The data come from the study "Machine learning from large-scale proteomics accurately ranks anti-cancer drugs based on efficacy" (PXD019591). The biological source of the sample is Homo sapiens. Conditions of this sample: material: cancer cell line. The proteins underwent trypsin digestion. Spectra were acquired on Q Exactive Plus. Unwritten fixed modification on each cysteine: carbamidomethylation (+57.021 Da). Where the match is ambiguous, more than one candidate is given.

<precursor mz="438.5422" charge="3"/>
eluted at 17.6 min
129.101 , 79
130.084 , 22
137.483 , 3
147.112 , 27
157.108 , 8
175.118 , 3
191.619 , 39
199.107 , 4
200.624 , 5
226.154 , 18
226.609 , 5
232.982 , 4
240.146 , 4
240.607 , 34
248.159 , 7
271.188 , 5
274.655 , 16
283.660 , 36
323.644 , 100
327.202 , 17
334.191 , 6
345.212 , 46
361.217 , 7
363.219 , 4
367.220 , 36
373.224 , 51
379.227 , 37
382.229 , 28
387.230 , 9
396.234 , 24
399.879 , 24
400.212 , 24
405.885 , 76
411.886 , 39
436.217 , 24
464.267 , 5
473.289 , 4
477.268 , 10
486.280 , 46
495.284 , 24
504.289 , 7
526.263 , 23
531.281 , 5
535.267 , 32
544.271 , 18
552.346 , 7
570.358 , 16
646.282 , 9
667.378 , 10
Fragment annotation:
m/z 147.112: y1+
m/z 248.159: y2+
m/z 345.212: y3+
m/z 570.358: y5+
m/z 157.108: b2++
m/z 240.607: b3++
m/z 129.101: y1-H2O+
m/z 130.084: y1-NH3+
m/z 327.202: y3-H2O+
m/z 552.346: y5-H2O+
m/z 382.229: b3-H3PO4+
m/z 191.619: b3-H3PO4++
m/z 240.146: b4-H3PO4++
m/z 646.282: b5-H3PO4+
m/z 323.644: b5-H3PO4++
m/z 436.217: b7-H3PO4++
m/z 535.267: b9-H3PO4++
m/z 405.885: p-H3PO4+++
m/z 199.107: internal-PT
m/z 226.154: internal-PK
Call: RRS[+79.9663]PS[+79.9663]PKPTK (confidence 0.99)
Matched intensity: 55%
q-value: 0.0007
Species: Homo sapiens
Precursor neutral mass: 1312.605 Da